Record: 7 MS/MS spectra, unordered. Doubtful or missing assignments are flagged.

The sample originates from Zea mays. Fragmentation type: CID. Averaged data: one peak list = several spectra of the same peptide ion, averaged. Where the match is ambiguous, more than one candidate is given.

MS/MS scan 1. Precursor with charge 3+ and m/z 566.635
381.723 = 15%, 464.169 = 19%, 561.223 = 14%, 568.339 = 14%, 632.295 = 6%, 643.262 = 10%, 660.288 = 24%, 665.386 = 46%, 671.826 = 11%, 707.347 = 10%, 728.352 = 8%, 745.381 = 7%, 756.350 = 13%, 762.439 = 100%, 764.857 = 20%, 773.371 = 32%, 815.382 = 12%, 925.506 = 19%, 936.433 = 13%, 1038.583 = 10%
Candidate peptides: {"YEGNPVLYPPPGIGPK": 0.90}
Ion assignments: y6 at 568.34, y7 at 665.39, y8 at 762.44, y8++ at 381.72, y9 at 925.51, y10 at 1038.58, b4 at 464.17, b5 at 561.22, b6 at 660.29, b7 at 773.37, b8 at 936.43, b6-NH3 at 643.26, b7-NH3 at 756.35, a6 at 632.30, a7 at 745.38

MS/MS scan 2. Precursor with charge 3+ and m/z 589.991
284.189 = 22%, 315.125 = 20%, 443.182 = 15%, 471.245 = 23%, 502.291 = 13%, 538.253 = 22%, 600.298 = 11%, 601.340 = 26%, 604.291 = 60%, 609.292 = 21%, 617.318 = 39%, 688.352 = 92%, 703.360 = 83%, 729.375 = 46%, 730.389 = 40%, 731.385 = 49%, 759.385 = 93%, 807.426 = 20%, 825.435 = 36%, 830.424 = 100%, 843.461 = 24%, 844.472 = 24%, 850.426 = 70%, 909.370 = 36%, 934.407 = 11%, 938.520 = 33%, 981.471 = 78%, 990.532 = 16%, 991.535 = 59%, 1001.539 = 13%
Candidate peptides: {"VAIVGSGPSGLAAADQLNK": 0.90}
Ion assignments: y4 at 502.29, y5 at 617.32, y6 at 688.35, y7 at 759.39, y8 at 830.42, b3 at 284.19, b10 at 825.44, b11 at 938.52, y5-NH3 at 600.30, b10-H2O at 807.43, b12-H2O at 991.54, internal ADQ at 315.13

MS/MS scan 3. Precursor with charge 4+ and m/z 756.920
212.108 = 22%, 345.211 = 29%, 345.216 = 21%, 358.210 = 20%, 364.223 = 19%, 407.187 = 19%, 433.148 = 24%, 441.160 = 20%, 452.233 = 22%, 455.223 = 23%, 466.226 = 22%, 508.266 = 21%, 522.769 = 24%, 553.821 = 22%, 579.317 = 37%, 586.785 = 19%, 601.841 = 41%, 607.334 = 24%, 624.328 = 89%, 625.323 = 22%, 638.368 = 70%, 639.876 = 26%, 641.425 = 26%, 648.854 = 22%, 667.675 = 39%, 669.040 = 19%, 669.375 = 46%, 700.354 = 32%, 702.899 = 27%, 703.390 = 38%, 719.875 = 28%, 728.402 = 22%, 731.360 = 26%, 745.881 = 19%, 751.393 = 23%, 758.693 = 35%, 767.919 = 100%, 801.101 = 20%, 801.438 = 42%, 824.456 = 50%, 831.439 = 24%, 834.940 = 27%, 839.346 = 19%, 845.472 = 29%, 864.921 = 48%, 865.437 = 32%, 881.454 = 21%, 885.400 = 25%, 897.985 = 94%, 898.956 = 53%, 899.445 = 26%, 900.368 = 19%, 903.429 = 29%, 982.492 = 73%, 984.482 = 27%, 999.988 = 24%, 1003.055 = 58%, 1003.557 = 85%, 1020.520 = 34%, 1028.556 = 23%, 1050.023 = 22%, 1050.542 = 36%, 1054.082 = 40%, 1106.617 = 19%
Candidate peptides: {"VAPNIEPPTTPLFLMQPRPPTPATIPTK": 0.90}
Ion assignments: y3 at 345.21, y7++ at 364.22, y12++ at 638.37, y14++ at 767.92, y15++ at 824.46, y16++ at 897.99, y18++ at 1003.06, y18+++ at 669.04, y22+++ at 801.10, b6 at 624.33, b10 at 1020.52, b19++ at 1050.54, internal PLF at 358.21, internal PPTTPL at 607.33, b6 isotope at 625.32, y18+++ isotope at 669.38, y22+++ isotope at 801.44, y18++ isotope at 1003.56

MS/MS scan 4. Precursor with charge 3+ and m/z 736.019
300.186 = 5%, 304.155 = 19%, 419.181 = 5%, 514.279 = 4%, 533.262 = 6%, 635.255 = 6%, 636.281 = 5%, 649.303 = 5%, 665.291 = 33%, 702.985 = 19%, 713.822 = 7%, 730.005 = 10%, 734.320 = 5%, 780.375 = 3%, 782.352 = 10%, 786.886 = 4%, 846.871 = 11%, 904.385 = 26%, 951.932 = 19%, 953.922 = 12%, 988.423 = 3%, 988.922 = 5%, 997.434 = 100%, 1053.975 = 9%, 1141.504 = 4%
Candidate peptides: {"VISVDEHERPFYVTDDER": 0.99}
Ion assignments: y2 at 304.16, y3 at 419.18, y5 at 635.26, y6 at 734.32, y9 at 1141.50, y10++ at 649.30, y11++ at 713.82, y12++ at 782.35, y13++ at 846.87, y14++ at 904.39, y15++ at 953.92, y15+++ at 636.28, y16++ at 997.43, y16+++ at 665.29, y17++ at 1053.98, y17+++ at 702.99, b3 at 300.19, b5 at 514.28, b7 at 780.38, b9++ at 533.26, b16++ at 951.93, y16-H2O++ at 988.42, y16-NH3++ at 988.92, prec-H2O+++ at 730.01

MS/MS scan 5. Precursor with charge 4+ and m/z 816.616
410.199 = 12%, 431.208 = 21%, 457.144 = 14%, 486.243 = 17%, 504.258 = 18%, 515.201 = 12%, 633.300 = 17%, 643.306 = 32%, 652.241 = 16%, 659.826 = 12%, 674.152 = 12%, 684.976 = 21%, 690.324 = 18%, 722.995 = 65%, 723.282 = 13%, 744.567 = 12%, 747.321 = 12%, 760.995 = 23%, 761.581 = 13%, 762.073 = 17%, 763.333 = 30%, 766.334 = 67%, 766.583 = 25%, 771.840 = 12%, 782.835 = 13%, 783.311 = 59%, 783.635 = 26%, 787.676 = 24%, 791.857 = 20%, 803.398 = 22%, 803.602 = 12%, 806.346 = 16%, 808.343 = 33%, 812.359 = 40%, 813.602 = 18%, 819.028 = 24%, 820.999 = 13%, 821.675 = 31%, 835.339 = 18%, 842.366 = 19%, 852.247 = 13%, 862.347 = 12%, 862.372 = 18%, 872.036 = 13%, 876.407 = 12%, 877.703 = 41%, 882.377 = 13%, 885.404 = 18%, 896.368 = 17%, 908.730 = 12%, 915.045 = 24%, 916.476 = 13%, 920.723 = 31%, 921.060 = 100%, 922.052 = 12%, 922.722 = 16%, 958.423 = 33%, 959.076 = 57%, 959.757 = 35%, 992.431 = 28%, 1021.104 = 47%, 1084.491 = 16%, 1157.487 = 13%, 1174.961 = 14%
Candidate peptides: {"TTSTLEGLIADDSHHQPSSAHSEDGAANN(+0.98)GSR": 0.75, "TTSTLEGLIADDSHHQPSSAHSEDGAAN(+0.98)NGSR": 0.10}
Ion assignments (top candidate): y8 at 747.32, y9 at 862.37, y23+++ at 783.31, y24+++ at 821.00, y26+++ at 877.70, y27+++ at 920.72, y28+++ at 958.42, y30+++ at 1021.10, b5 at 504.26, b6 at 633.30, b7 at 690.32, b8 at 803.40, b9 at 916.48, b26+++ at 882.38, b5-H2O at 486.24, b21-H2O++ at 1084.49, prec-NH3++++ at 812.36, internal STLE at 431.21, y23+++ isotope at 783.64, y27+++ isotope at 921.06

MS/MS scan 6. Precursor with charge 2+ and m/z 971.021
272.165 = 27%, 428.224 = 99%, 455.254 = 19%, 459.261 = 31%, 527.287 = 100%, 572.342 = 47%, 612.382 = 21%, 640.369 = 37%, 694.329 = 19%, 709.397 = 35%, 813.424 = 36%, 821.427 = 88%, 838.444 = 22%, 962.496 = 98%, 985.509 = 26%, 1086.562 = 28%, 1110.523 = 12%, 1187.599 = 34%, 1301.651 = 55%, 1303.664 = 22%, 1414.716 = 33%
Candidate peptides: {"WIQVINTTFEHIGGGLR": 0.99}
Ion assignments: y5 at 459.26, y6 at 572.34, y7 at 709.40, y8 at 838.44, y9 at 985.51, y10 at 1086.56, y11 at 1187.60, y12 at 1301.65, y13 at 1414.72, y15++ at 821.43, b3 at 428.22, b4 at 527.29, b5 at 640.37, a2 at 272.17, a5 at 612.38, prec-NH3++ at 962.50, internal QVIN at 455.25

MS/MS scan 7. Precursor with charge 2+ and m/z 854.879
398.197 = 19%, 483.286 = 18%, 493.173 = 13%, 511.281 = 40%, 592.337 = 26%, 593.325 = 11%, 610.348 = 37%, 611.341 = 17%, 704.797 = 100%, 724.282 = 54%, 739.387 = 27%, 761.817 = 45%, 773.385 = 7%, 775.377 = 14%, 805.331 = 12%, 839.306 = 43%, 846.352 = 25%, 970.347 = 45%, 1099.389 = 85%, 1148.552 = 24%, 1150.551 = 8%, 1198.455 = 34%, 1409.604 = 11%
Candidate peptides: {"VSNPIVEMDGDEM(+15.99)TR": 0.99}
Ion assignments: y6 at 724.28, y7 at 839.31, y8 at 970.35, y9 at 1099.39, y10 at 1198.46, y12++ at 704.80, y13++ at 761.82, y14++ at 805.33, b4 at 398.20, b5 at 511.28, b6 at 610.35, b7 at 739.39, b6-H2O at 592.34, b6-NH3 at 593.33, a5 at 483.29, prec-NH3++ at 846.35, b6 isotope at 611.34